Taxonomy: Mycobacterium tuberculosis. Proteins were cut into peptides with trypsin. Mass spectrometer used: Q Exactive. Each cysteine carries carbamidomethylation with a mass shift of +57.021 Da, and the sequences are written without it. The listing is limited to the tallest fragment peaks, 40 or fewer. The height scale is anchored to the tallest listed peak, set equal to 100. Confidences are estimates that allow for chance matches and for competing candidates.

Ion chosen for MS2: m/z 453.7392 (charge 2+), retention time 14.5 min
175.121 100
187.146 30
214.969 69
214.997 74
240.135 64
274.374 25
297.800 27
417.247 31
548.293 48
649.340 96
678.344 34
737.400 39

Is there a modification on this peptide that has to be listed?
No reportable modification.

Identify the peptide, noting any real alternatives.
EKTMIER [confident, 99%]

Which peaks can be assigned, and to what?
175.121: y1, 649.340: y5, 240.135: b2-H2O, 548.293: y4, 417.247: y3

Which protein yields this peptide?
Small ribosomal subunit protein uS7 (rpsG, P9WH29), residues 113 to 119.

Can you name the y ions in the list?
y1, y3, y4 and y5.

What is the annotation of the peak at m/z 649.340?
m/z 649.340 is assigned as y5, that is, the last 5 residues (TMIER), charge 1+.

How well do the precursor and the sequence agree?
Taking 453.7393 as the calculated m/z, the error equals -0.2 ppm.